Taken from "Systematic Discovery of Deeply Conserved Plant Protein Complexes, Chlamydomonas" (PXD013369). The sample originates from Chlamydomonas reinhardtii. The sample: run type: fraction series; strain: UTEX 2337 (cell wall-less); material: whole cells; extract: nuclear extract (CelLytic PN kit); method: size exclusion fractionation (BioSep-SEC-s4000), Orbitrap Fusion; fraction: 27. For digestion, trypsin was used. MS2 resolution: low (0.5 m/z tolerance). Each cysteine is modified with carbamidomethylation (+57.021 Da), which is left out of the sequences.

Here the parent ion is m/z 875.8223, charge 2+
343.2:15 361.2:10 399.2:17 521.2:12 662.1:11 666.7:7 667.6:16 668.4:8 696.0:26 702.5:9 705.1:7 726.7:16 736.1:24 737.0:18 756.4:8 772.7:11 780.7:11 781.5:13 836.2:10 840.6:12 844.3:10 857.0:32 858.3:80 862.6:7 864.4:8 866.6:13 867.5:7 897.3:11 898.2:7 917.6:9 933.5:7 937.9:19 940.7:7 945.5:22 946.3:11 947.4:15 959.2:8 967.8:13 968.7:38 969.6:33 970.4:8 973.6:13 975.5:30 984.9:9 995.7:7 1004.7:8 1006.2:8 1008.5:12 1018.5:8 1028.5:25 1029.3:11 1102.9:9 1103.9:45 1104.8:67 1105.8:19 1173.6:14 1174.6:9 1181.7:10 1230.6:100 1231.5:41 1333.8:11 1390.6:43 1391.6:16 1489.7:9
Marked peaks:
- b3-H2O, 343.2
- b3, 361.2
- b4, 521.2
- y11++, 696.0
- a6, 705.1
- y6, 756.4
- y8, 1018.5
- y10, 1230.6
- y10 M+1, 1231.5
- y11, 1390.6
- y11 M+1, 1391.6
- y12, 1489.7
Proposed peptides:
  CTVCPDFDMCASCK (prob. 90%)
Chemical formula: C68H107N19O25S5 | Backbone bonds with an ion: 5 of 13 | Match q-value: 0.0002 | Source protein: histone acetyltransferase (CHLRE_03g189650v5, A0A2K3DYA7) | Position in protein: 1353-1366 | Measured neutral mass: 1749.630 Da | Order taken from the database: C1-T2, P5-D6, F7-D8, M9-K14